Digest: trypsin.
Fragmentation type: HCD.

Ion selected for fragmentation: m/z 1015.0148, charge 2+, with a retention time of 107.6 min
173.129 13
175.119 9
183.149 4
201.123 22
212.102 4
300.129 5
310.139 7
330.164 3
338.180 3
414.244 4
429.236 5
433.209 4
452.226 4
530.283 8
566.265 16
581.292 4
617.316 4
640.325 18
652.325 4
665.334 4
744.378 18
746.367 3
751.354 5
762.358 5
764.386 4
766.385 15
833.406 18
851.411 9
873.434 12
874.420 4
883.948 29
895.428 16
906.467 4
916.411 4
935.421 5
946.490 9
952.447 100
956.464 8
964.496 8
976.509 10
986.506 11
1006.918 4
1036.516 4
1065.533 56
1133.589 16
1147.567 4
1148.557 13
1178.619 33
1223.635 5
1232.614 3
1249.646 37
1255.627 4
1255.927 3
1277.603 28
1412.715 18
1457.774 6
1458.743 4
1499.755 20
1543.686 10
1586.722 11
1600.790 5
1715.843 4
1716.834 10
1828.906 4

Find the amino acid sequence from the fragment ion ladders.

The precursor m/z of 1015.0148 at charge 2+ translates to a neutral mass of 2028.015 Da.

y ions, from the C-terminus, starting at water plus a proton (19.018):
y1 175.119: +156.101 = R
y2 338.180: +163.061 = Y
y3 452.226: +114.046 = N
y4 566.265: +114.039 = N
y5 665.334: +99.069 = V
y6 766.385: +101.051 = T
y7 895.428: +129.043 = E
y8 952.447: +57.019 = G
y9 1065.533: +113.086 = L/I
y10 1178.619: +113.086 = L/I
y11 1249.646: +71.027 = A
y12 1412.715: +163.069 = Y
y13 1499.755: +87.040 = S
y14 1600.790: +101.035 = T
y16 1828.906: +228.116 = a gap (could be D + L/I, or E + V, in either order)
From the final y ion to the whole peptide (MH+): 200.12 = a gap (could be L/I + S, or T + V, in either order)

From the N-terminus, the b series, with one proton (1.007) as its origin:
b2 201.123: +200.116 = a gap (could be L/I + S, or T + V, in either order)
b4 429.236: +228.113 = a gap (could be D + L/I, or E + V, or M + P, in either order)
b5 530.283: +101.047 = T
b6 617.316: +87.033 = S
b8 851.411: +234.095 = a gap (could be A + Y, or F + S, or H + P, in either order)
b9 964.496: +113.085 = L/I

So far the sequence reads [200.116][228.113]TSYALLGETVNNYR, with masses in place of the unread parts. L stands for leucine or isoleucine, which have the same mass.

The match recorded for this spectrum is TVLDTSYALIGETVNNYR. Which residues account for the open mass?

TV weighs 200.116, for the gap of 200.116.
LD weighs 228.111, for the gap of 228.113.
Calculated mass 2028.016 Da; observed 2028.015 Da.

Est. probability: 0.99
Annotated peaks: y(8) at 952.447, y(9) at 1065.533, y(11) at 1249.646, y(10) at 1178.619, b(2) at 201.123, y(13) at 1499.755, b(8)-H2O at 833.406, y(12) at 1412.715, y(4) at 566.265, y(7) at 895.428, y(6) at 766.385, a(2) at 173.129, y(1) at 175.119, b(8) at 851.411, b(9)-H2O at 946.490, b(5) at 530.283, b(9) at 964.496, y(8)-NH3 at 935.421, y(14) at 1600.790, b(7)-H2O at 762.358, b(4) at 429.236, y(15) at 1715.843, y(3) at 452.226, y(16) at 1828.906, y(10)-NH3++ at 581.292, y(5) at 665.334, b(6) at 617.316, LDT internal at 330.164, y(11)-NH3 at 1232.614, y(2) at 338.180